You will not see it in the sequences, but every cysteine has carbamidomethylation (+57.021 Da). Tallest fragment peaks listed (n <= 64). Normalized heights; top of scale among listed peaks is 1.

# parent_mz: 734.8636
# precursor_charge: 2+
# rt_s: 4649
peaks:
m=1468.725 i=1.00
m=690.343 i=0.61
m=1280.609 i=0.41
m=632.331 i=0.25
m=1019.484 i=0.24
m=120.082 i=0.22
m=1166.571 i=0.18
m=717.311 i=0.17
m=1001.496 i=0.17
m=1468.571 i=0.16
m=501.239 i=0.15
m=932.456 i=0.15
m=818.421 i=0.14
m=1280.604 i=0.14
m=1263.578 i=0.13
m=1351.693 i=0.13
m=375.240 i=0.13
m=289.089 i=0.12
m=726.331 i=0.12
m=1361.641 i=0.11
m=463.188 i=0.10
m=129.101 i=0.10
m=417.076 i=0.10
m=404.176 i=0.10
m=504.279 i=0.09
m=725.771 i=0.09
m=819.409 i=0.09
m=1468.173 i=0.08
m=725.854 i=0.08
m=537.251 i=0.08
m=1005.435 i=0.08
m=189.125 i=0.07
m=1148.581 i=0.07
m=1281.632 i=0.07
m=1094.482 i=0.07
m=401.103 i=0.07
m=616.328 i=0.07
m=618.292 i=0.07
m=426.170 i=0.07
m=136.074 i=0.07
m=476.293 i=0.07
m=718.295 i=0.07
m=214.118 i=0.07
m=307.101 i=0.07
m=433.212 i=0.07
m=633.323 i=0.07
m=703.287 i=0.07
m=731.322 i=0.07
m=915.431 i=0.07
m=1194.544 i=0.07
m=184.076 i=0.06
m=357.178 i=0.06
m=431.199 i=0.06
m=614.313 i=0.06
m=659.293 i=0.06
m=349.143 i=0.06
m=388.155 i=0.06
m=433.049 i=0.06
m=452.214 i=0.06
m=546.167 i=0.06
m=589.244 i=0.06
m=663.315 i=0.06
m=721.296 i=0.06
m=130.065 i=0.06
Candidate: KFVEGAWNSFNVA
Probability correct: 99%
PTMs: none | Molecular formula: C69H97N17O19 | Calculated mass: 1467.7147 Da | Intensity explained: 53% | Cleavages seen: 9 of 12 | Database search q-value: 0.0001 | Measured neutral mass: 1467.713 Da | Order not fixed by the main ion series: K1-V3, G5-A6
Interpreted peaks:
| m/z | ion |
|---|---|
| 120.082 | immonium F |
| 189.125 | y2 |
| 357.178 | int. VEGA |
| 375.240 | b3 |
| 433.212 | y4-NH3 |
| 501.239 | b9-H2O++ |
| 504.279 | b4 |
| 632.331 | b6 |
| 690.343 | b12++ |
| 725.854 | parent-H2O++ |
| 818.421 | b7 |
| 915.431 | b8-NH3 |
| 932.456 | b8 |
| 1001.496 | b9-H2O |
| 1019.484 | b9 |
| 1094.482 | y10 |
| 1166.571 | b10 |
| 1263.578 | b11-NH3 |
| 1280.604 | b11 |
| 1361.641 | b12-H2O |
| 1468.725 | parent |

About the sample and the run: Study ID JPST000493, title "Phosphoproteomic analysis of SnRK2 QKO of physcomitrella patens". The sample: organism: Physcomitrella patens. The proteins had been digested by trypsin. The mass spectrometer used for acquisition was TripleTOF 5600.